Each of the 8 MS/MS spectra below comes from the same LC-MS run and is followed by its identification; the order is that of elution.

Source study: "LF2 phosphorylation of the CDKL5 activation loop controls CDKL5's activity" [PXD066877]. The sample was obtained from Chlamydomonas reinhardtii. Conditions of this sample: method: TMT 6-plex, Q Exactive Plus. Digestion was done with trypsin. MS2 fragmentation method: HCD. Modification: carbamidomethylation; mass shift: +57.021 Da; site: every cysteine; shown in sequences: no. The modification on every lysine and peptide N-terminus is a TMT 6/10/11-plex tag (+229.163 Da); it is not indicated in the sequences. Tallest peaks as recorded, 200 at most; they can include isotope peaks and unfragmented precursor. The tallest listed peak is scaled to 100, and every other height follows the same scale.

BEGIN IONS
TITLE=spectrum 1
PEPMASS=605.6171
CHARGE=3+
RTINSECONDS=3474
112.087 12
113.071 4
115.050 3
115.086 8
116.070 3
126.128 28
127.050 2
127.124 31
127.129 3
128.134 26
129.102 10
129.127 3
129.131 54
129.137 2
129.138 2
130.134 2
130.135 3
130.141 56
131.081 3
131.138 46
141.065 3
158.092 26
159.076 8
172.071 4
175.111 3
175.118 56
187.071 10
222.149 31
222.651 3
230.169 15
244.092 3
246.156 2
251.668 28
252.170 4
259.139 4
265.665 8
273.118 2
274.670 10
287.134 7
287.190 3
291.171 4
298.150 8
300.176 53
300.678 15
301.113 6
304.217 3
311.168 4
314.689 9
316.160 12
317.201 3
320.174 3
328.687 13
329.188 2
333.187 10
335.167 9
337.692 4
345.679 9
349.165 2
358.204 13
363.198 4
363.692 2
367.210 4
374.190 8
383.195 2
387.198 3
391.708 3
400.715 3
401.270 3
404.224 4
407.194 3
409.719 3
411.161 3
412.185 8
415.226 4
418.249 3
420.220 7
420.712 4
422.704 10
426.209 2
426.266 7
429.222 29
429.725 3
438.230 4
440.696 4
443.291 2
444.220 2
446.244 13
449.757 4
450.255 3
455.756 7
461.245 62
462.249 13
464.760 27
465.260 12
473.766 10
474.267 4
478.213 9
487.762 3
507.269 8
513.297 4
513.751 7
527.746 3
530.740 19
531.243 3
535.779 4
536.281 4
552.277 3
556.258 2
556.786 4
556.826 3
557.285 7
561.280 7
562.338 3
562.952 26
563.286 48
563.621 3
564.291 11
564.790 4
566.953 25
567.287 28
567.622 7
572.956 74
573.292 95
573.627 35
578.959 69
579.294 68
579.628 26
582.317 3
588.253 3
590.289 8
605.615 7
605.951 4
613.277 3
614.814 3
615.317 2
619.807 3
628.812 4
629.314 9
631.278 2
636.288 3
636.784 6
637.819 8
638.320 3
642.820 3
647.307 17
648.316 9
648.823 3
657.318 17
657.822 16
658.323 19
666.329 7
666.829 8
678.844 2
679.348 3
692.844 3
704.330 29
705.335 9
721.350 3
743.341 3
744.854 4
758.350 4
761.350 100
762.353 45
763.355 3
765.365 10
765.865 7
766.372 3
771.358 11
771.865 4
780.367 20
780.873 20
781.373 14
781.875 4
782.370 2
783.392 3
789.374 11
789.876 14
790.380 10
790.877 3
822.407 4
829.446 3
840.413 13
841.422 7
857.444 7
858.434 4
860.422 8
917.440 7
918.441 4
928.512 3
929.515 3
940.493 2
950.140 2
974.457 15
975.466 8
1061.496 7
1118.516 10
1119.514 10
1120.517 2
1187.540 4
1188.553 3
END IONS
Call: GRSS[+79.9663]GSGGVGGGEGAGTR - 98%
Intensity explained: 59%; Bond coverage: 16 of 17; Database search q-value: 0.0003
Peak annotations:
imm. R-NH3 112.087
GG internal 115.050
reporter ion 126.128
reporter ion 127.124
reporter ion 127.129
reporter ion 128.134
reporter ion 129.127
reporter ion 129.131
reporter ion 129.137
reporter ion 129.138
reporter ion 130.134
reporter ion 130.135
reporter ion 130.141
GT-CO internal 131.081
reporter ion 131.138
GT-H2O internal 141.065
y1-NH3 158.092
GT internal 159.076
GGG internal 172.071
y1 175.118
GE internal 187.071
b2^2 222.149
b2^2 M+1 222.651
whole tag 230.169
GGE internal 244.092
y2-NH3 259.139
b3^2 265.665
y6-NH3^2 287.134
b1 287.190
b4-H3PO4^2 300.176
b4-H3PO4^2 M+1 300.678
GGGE internal 301.113
y3-NH3 316.160
b5-H3PO4^2 328.687
b5-H3PO4^2 M+1 329.188
y3 333.187
b4^2 349.165
y4-NH3 387.198
b7-H3PO4^2 400.715
y4 404.224
b6-H2O^2 412.185
b2-NH3 426.266
b8-H3PO4^2 429.222
b8-H3PO4^2 M+1 429.725
b7-H2O^2 440.696
b2 443.291
y5-NH3 444.220
y5 461.245
y5 M+1 462.249
b8^2 478.213
b10-H3PO4^2 507.269
b3-NH3 513.297
b9^2 527.746
b11-H3PO4^2 535.779
b11-H3PO4^2 M+1 536.281
b10^2 556.258
precursor-H3PO4^3 572.956
precursor-H3PO4^3 M+1 573.292
precursor-H3PO4^3 M+2 573.627
y6 590.289
precursor^3 605.615
precursor^3 M+1 605.951
b12^2 613.277
b13-H3PO4^2 628.812
y7 647.307
y7 M+1 648.316
b14-H3PO4^2 657.318
b14-H3PO4^2 M+1 657.822
b14-H3PO4^2 M+2 658.323
b15-H3PO4^2 692.844
y8 704.330
y8 M+1 705.335
b16-H3PO4^2 721.350
y9-H2O 743.341
y9 761.350
y9 M+1 762.353
y9 M+2 763.355
b8-H3PO4 857.444
y10 860.422
y11 917.440
y11 M+1 918.441
y12 974.457
y12 M+1 975.466
y13 1061.496
y14 1118.516
y14 M+1 1119.514
y14 M+2 1120.517
y15-H3PO4 1187.540
y15-H3PO4 M+1 1188.553

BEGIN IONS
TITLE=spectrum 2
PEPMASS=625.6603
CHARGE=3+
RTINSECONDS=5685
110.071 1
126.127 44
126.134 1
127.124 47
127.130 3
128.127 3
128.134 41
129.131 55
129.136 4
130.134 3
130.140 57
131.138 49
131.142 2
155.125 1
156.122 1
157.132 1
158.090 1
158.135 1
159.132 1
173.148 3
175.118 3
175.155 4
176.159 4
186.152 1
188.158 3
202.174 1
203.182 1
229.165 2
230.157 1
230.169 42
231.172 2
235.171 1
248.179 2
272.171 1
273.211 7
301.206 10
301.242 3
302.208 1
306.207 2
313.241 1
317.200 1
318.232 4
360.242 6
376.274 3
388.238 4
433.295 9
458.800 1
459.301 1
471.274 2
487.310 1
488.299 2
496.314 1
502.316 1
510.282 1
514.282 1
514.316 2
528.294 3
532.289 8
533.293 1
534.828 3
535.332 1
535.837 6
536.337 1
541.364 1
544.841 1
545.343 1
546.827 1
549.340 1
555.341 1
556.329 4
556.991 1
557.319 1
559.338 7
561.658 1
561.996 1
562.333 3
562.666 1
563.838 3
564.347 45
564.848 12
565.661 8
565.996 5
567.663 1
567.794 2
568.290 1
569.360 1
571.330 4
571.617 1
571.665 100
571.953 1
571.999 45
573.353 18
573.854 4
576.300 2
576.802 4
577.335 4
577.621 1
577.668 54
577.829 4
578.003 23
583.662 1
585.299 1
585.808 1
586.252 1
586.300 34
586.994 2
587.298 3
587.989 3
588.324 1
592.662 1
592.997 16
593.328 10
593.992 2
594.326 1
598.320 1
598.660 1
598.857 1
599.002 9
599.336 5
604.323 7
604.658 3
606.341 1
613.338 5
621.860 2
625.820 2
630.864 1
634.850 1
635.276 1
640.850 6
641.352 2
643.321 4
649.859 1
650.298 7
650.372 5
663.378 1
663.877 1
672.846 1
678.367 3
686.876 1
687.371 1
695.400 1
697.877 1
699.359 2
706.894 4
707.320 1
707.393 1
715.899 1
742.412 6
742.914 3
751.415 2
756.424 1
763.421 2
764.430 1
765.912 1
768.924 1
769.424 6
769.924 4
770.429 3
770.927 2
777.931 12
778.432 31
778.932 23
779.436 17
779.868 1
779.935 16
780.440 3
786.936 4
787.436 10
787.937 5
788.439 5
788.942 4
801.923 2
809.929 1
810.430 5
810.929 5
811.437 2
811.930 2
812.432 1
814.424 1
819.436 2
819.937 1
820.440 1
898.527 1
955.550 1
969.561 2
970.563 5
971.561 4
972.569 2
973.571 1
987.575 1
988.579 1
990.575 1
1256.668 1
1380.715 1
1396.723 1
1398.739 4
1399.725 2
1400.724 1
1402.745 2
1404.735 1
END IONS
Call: ASM[+15.9949]DGPGKGS[+79.9663]GK - 95%
Intensity explained: 46%; Bond coverage: 6 of 11
Peak annotations:
reporter ion 126.127
reporter ion 126.134
reporter ion 127.124
reporter ion 127.130
reporter ion 128.127
reporter ion 128.134
reporter ion 129.131
reporter ion 129.136
reporter ion 130.134
reporter ion 130.140
reporter ion 131.138
reporter ion 131.142
whole tag 230.169
whole tag M+1 231.172
a1 273.211
b1 301.206
b1 M+1 302.208
a2 360.242
y1 376.274
b2 388.238
y2 433.295
y5-H3PO4^2 458.800
y5-H3PO4^2 M+1 459.301
b3-CH4SO 471.274
y6-H3PO4^2 487.310
y3-H3PO4 502.316
y7-H3PO4^2 535.837
y7-H3PO4^2 M+1 536.337
y4-H3PO4 559.338
y8-H3PO4^2 564.347
y8-H3PO4^2 M+1 564.848
GPGK internal 569.360
b4-CH4SO 586.300
b4-CH4SO M+1 587.298
precursor-H3PO4^3 592.997
precursor-H3PO4^3 M+1 593.328
precursor-CH4SO^3 604.323
precursor-CH4SO^3 M+1 604.658
y8^2 613.338
y9-H3PO4^2 621.860
b5-CH4SO 643.321
b4 650.298
b10-H3PO4^2 672.846
b5 707.320

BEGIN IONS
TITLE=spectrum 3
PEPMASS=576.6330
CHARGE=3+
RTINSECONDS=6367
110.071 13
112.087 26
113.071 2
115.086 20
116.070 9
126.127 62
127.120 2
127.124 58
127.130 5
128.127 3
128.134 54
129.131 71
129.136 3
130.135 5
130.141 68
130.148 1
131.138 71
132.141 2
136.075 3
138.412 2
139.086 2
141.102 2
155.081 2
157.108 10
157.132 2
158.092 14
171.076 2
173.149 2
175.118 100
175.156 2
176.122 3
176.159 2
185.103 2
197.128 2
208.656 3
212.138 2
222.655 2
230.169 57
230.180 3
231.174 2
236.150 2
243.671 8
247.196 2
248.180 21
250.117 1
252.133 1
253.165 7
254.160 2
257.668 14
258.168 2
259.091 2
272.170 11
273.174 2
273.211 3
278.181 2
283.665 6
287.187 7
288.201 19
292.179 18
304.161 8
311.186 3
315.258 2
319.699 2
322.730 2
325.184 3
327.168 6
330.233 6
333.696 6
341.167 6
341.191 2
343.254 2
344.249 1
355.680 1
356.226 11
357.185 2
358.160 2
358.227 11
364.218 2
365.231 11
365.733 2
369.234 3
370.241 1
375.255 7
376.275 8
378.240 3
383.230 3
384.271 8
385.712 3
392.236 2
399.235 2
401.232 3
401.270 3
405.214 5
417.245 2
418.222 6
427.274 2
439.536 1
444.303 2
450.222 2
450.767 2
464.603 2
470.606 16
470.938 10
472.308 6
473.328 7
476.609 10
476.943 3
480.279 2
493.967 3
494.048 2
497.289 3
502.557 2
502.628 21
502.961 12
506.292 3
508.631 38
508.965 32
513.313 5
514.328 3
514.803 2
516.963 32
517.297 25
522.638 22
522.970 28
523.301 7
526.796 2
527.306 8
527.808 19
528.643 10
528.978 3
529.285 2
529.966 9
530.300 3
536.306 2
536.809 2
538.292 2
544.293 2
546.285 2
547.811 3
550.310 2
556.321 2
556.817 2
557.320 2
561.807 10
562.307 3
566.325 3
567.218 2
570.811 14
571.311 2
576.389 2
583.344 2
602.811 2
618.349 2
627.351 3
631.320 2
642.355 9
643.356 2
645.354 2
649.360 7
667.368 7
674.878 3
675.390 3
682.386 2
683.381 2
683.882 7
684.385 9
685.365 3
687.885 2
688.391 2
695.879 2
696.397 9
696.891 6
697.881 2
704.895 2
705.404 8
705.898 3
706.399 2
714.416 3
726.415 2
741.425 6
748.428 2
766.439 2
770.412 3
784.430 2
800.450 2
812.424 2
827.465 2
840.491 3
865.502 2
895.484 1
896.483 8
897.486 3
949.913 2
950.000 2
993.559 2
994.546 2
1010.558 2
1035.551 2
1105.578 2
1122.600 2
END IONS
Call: QRS[+79.9663]M[+15.9949]VVEELRR - 99%
Intensity explained: 45%; Bond coverage: 7 of 10; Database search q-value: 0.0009
Peak annotations:
imm. R-NH3 112.087
reporter ion 126.127
reporter ion 127.120
reporter ion 127.124
reporter ion 127.130
reporter ion 128.127
reporter ion 128.134
reporter ion 129.131
reporter ion 129.136
reporter ion 130.135
reporter ion 130.141
reporter ion 130.148
reporter ion 131.138
reporter ion M+1 132.141
y1-H2O 157.108
y1-NH3 158.092
y1 175.118
y1 M+1 176.122
y3^2 222.655
whole tag 230.169
whole tag M+1 231.174
b2^2 257.668
b2^2 M+1 258.168
b3-H3PO4^2 292.179
a1 330.233
b3^2 341.167
VEE internal 358.160
b1 358.227
ELR internal 399.235
y6^2 401.232
y3-NH3 427.274
y3 444.303
y7^2 450.767
b2 514.328
b7-H3PO4^2 529.285
y4-NH3 556.321
b3-H3PO4 583.344
y5-NH3 685.365
y6-NH3 784.430

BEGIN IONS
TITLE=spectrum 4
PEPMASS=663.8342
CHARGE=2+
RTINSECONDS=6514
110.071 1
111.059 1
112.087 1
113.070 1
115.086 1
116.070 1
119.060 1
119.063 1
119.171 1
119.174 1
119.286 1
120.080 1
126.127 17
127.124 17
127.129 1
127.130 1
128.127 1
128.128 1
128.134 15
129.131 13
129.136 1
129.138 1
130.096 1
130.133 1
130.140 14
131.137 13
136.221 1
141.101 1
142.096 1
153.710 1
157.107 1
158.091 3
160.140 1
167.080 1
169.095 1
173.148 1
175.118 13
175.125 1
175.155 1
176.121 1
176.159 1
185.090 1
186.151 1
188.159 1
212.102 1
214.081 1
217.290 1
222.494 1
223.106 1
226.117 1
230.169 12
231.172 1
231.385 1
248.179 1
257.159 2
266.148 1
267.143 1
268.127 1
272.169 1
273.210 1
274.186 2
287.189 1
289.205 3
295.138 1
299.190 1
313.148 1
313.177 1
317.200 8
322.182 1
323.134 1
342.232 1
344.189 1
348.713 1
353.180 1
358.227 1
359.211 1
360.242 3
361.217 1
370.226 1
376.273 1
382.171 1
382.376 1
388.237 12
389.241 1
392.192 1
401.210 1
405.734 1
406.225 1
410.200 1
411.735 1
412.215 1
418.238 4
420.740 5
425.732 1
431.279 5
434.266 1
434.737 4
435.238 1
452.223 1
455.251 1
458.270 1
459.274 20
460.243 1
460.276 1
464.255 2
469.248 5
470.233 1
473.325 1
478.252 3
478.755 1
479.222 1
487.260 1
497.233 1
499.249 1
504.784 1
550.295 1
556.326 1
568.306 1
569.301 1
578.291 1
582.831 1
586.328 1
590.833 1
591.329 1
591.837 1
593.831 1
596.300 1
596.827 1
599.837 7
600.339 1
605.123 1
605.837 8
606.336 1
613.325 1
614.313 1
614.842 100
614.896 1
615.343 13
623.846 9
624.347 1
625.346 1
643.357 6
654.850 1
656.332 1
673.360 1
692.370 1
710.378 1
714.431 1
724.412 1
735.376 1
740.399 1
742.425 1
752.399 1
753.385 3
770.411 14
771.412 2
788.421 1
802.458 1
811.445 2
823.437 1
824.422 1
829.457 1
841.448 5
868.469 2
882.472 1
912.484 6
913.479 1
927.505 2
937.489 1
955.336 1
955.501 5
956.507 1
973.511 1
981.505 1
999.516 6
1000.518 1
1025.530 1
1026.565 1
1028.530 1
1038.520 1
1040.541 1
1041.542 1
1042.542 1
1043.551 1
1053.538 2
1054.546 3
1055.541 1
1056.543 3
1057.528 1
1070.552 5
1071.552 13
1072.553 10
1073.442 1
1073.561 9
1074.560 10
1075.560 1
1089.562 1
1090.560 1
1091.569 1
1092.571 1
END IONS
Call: SAAPSVS[+79.9663]GSVR - 99%
Intensity explained: 67%; Bond coverage: 10 of 10; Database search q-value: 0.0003
Peak annotations:
imm. R-NH3 112.087
reporter ion 126.127
reporter ion 127.124
reporter ion 127.129
reporter ion 127.130
reporter ion 128.127
reporter ion 128.128
reporter ion 128.134
reporter ion 129.131
reporter ion 129.136
reporter ion 129.138
reporter ion 130.133
reporter ion 130.140
reporter ion 131.137
AP-CO internal 141.101
y1-H2O 157.107
y1-NH3 158.091
PS-H2O internal 167.080
AP internal 169.095
y1 175.118
y1 M+1 176.121
PS internal 185.090
whole tag 230.169
whole tag M+1 231.172
y2-NH3 257.159
y2 274.186
a1 289.205
b1 317.200
y3-NH3 344.189
a2 360.242
y3 361.217
b2-H2O 370.226
b2 388.237
b2 M+1 389.241
y4-NH3 401.210
y4 418.238
a3 431.279
b3 459.274
b3 M+1 460.276
y5-H3PO4 487.260
b4 556.326
y6-H3PO4 586.328
precursor-H3PO4^2 614.842
precursor-H3PO4^2 M+1 615.343
b5-H2O 625.346
b5 643.357
y7-H3PO4 673.360
a6 714.431
b6-H2O 724.412
b6 742.425
y8-H3PO4 770.411
y8-H3PO4 M+1 771.412
b7-H3PO4 811.445
y9-H3PO4 841.448
b8-H3PO4 868.469
y10-H3PO4 912.484
y10-H3PO4 M+1 913.479
b9-H3PO4 955.501
b9-H3PO4 M+1 956.507

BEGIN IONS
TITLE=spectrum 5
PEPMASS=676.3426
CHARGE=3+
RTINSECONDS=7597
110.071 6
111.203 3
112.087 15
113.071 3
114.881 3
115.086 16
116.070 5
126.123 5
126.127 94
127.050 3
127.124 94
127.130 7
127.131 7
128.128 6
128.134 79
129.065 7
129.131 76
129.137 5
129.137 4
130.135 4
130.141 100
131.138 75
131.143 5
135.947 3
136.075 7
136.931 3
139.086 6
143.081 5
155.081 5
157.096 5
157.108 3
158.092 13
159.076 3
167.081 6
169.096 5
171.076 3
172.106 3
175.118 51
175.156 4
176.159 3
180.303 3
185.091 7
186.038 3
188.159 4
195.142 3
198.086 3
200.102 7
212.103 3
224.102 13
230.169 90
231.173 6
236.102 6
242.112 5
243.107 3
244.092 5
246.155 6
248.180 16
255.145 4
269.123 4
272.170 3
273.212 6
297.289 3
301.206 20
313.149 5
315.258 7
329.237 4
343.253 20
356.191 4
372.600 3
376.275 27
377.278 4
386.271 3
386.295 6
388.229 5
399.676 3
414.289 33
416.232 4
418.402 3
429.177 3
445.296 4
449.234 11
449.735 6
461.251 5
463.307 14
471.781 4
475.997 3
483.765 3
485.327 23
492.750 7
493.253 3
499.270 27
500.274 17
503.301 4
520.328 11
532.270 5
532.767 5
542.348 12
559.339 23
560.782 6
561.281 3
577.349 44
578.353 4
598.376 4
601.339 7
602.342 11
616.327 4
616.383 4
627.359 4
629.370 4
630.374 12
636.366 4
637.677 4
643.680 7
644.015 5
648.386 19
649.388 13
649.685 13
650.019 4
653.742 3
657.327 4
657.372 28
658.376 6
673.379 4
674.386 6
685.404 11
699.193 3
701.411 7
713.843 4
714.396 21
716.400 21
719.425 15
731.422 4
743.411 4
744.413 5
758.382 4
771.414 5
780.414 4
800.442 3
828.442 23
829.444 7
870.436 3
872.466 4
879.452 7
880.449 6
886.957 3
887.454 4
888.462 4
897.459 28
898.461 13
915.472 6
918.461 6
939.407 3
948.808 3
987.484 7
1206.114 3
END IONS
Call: ALPSSTRS[+79.9663]SDSLQAAAR - 85% / ALPSSTRSS[+79.9663]DSLQAAAR - 10%
Intensity explained: 50%; Bond coverage: 11 of 16; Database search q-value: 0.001
Peak annotations, taking the likeliest candidate:
imm. R-NH3 112.087
reporter ion 126.123
reporter ion 126.127
reporter ion 127.124
reporter ion 127.130
reporter ion 127.131
reporter ion 128.128
reporter ion 128.134
reporter ion 129.131
reporter ion 129.137
reporter ion 129.137
reporter ion 130.135
reporter ion 130.141
reporter ion 131.138
reporter ion 131.143
y1-H2O 157.108
y1-NH3 158.092
y1 175.118
whole tag 230.169
whole tag M+1 231.173
y2 246.155
a1 273.212
b1 301.206
a2 386.295
y4 388.229
b2 414.289
b7^2 471.781
b4 598.376
y6 629.370
precursor-H3PO4^3 643.680
precursor-H3PO4^3 M+1 644.015
b5 685.404
y7 716.400
y15-H3PO4^2 758.382
y9 918.461
y10-H3PO4 987.484
Probable co-eluting peptide: IAAGDGNSPS[+79.9663]GAAAGGSK, 3+, precursor 676.01. Ions: y1 376.275, y2 463.307, b3 485.327, y3 520.328, b4 542.348, y4 577.349, y5 648.386, b5 657.372, b6 714.396, y6 719.425, b7 828.442, b8 915.472

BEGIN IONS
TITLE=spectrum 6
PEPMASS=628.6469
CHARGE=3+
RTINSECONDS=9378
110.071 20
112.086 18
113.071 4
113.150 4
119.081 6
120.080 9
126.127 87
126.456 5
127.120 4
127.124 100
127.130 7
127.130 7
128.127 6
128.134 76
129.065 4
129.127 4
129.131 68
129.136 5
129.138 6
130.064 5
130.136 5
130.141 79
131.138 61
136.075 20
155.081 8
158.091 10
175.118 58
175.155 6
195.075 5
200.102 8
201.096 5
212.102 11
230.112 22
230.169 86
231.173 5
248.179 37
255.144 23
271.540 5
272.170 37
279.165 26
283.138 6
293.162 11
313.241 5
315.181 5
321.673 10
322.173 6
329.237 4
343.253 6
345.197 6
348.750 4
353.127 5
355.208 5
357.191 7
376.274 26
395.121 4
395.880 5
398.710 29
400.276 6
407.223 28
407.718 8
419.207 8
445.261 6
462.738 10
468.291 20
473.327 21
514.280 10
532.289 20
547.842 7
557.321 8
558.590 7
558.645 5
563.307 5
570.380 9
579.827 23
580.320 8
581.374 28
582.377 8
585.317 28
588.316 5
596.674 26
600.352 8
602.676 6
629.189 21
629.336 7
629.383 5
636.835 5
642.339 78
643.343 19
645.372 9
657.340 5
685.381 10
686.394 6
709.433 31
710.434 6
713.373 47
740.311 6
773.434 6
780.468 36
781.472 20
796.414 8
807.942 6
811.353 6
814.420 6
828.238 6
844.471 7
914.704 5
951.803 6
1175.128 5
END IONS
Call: GSAS[+79.9663]AGATQAQLLM[+15.9949]PR - 95%
Intensity explained: 67%; Bond coverage: 11 of 15; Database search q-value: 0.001
Peak annotations:
imm. R-NH3 112.086
reporter ion 126.127
reporter ion 127.120
reporter ion 127.124
reporter ion 127.130
reporter ion 127.130
reporter ion 128.127
reporter ion 128.134
reporter ion 129.127
reporter ion 129.131
reporter ion 129.136
reporter ion 129.138
reporter ion 130.136
reporter ion 130.141
reporter ion 131.138
y1-NH3 158.091
y1 175.118
AGA internal 200.102
GAT-H2O internal 212.102
GAT internal 230.112
whole tag 230.169
whole tag M+1 231.173
y2-NH3 255.144
y2 272.170
y3-CH4SO 355.208
y3 419.207
b3 445.261
y4-CH4SO 468.291
b4-H3PO4 514.280
y4 532.289
y5-CH4SO 581.374
y5-CH4SO M+1 582.377
b5-H3PO4 585.317
y12^2 636.835
b6-H3PO4 642.339
b6-H3PO4 M+1 643.343
y5 645.372
y6-CH4SO 709.433
y6-CH4SO M+1 710.434
b7-H3PO4 713.373
b6 740.311
y6 773.434
y7-CH4SO 780.468
y7-CH4SO M+1 781.472
b7 811.353
b8-H3PO4 814.420
y7 844.471

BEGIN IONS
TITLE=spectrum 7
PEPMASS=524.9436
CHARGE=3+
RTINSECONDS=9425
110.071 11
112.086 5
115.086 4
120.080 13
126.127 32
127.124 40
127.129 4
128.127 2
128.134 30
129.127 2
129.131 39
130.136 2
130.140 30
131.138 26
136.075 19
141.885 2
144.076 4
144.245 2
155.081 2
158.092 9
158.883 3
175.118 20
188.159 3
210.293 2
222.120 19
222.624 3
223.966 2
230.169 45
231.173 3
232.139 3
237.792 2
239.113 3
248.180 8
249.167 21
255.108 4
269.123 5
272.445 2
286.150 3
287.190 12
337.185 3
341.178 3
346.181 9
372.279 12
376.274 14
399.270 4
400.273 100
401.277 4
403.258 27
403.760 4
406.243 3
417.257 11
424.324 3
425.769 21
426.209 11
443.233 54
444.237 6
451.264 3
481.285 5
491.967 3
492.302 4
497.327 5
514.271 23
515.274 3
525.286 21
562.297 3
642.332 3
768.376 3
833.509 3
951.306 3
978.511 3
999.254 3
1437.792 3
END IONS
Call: GLPPLS[+79.9663]GQAPGGGR - 99%
Intensity explained: 70%; Bond coverage: 9 of 13; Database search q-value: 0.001
Peak annotations:
imm. R-NH3 112.086
reporter ion 126.127
reporter ion 127.124
reporter ion 127.129
reporter ion 128.127
reporter ion 128.134
reporter ion 129.127
reporter ion 129.131
reporter ion 130.136
reporter ion 130.140
reporter ion 131.138
PG internal 155.081
y1-NH3 158.092
y1 175.118
y5^2 222.120
y5^2 M+1 222.624
whole tag 230.169
whole tag M+1 231.173
y2 232.139
PGGG internal 269.123
b1 287.190
y4 346.181
a2 372.279
b2 400.273
b2 M+1 401.277
y5-NH3 426.209
y5 443.233
y5 M+1 444.237
b3 497.327
y6 514.271
y6 M+1 515.274
y7 642.332
y9-H3PO4 768.376
b7-H3PO4 833.509
y11-H3PO4 978.511

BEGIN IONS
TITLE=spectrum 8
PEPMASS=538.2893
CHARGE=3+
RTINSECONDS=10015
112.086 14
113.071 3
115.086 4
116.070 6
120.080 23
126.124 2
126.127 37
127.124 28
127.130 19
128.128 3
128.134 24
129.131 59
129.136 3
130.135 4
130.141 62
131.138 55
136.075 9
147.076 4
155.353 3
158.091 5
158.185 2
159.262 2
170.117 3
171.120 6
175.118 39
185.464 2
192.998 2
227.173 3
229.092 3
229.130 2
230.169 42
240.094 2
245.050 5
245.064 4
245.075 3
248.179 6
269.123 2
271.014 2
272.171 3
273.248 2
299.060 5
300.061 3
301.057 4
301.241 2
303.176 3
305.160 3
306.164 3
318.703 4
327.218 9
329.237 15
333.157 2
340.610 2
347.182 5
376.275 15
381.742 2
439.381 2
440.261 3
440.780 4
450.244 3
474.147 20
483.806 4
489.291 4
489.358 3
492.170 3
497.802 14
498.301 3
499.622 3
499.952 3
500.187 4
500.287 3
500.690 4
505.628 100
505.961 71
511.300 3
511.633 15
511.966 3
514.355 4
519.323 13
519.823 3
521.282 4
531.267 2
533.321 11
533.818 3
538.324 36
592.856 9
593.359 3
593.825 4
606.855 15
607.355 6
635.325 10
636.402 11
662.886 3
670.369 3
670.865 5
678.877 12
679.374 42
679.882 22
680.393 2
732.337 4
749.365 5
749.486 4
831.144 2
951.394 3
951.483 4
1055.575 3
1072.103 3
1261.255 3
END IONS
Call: VVS[+79.9663]RINNAFQR - 99%
Intensity explained: 64%; Bond coverage: 7 of 10; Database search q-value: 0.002
Peak annotations:
imm. R-NH3 112.086
imm. F 120.080
reporter ion 126.124
reporter ion 126.127
reporter ion 127.124
reporter ion 127.130
reporter ion 128.128
reporter ion 128.134
reporter ion 129.131
reporter ion 129.136
reporter ion 130.135
reporter ion 130.141
reporter ion 131.138
y1-NH3 158.091
y1 175.118
NN internal 229.092
whole tag 230.169
a1 301.241
y2 303.176
b4-H3PO4^2 327.218
b1 329.237
NAF internal 333.157
b6-H3PO4^2 440.780
y3 450.244
b7-H3PO4^2 497.802
b7-H3PO4^2 M+1 498.301
precursor-H3PO4^3 505.628
precursor-H3PO4^3 M+1 505.961
y4 521.282
b8-H3PO4^2 533.321
b8-H3PO4^2 M+1 533.818
y10-H3PO4^2 593.825
b9-H3PO4^2 606.855
b9-H3PO4^2 M+1 607.355
y5 635.325
y6-NH3 732.337
y6 749.365